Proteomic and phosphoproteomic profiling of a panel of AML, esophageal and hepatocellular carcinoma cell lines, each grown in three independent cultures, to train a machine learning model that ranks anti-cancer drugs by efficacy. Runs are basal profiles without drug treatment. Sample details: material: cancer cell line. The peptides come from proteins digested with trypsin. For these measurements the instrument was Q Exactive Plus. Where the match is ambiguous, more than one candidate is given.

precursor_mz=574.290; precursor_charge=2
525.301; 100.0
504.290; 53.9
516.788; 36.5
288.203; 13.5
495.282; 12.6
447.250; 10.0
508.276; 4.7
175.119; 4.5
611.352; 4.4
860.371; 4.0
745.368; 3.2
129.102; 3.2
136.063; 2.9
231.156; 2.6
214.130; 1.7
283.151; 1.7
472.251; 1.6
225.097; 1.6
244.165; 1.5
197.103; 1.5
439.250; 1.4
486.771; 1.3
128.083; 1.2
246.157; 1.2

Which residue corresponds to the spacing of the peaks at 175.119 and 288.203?
The match is leucine or isoleucine (L/I): gap 113.084, residue mass 113.084.

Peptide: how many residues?
Number of residues: 9.

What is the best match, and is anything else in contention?
1) RGS[+79.9663]RPPEIR (confidence 0.99)

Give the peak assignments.
175.12,y1
197.10,b2-NH3
214.13,b2
283.15,b3-H3PO4
288.20,y2
439.25,b4-H3PO4
447.25,y8-H3PO4(2+)
525.30,precursor-H3PO4(2+)
611.35,y5
860.37,b7

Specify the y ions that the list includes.
y1, y2 and y5.